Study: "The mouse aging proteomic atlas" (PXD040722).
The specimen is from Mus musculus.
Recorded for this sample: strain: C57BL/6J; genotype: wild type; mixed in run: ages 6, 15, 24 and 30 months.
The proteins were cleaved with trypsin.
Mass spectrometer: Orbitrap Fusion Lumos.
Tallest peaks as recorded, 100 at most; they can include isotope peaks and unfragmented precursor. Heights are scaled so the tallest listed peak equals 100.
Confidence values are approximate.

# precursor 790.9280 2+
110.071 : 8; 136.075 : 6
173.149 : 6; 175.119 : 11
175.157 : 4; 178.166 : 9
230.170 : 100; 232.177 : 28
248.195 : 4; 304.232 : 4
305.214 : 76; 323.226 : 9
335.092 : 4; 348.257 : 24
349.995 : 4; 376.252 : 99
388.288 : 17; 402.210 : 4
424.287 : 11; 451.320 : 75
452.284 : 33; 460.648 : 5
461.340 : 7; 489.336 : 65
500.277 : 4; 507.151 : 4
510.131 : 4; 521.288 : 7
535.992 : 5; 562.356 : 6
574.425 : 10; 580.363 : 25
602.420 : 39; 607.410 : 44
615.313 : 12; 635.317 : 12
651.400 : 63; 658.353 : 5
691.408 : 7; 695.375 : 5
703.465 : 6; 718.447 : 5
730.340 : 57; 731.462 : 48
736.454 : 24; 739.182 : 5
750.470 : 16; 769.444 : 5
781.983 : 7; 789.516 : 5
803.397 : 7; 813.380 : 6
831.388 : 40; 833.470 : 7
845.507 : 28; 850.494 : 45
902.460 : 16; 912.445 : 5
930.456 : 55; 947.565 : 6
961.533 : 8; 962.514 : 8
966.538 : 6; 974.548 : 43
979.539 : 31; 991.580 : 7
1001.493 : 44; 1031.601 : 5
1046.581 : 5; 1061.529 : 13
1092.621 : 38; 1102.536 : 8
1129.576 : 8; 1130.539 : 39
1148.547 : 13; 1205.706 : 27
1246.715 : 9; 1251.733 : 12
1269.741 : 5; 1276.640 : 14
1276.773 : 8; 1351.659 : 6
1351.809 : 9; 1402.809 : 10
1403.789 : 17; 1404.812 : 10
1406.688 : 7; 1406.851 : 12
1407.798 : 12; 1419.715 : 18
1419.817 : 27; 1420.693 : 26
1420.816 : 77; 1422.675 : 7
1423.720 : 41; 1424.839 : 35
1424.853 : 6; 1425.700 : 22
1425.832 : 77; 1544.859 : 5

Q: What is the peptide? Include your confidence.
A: [TMTpro]-FM[Dioxidation]DTVAEK[TMTpro]
Est. probability: 90%

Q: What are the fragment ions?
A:
305.214: whole tag
424.287: a1
451.320: y1
452.284: b1
562.356: y2-H2O
580.363: y2
615.313: b2
651.400: y3
730.340: b3
750.470: y4
803.397: a4
813.380: b4-H2O
831.388: b4
902.460: a5
912.445: b5-H2O
930.456: b5
966.538: y6
1001.493: b6
1102.536: a7
1129.576: y7
1130.539: b7

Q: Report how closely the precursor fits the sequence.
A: Error +0.1 ppm vs. calculated m/z 790.9279.

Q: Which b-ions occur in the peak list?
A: b1, b2, b3, b4, b5, b6 and b7.

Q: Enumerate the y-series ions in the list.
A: y1, y2, y3, y4, y6 and y7.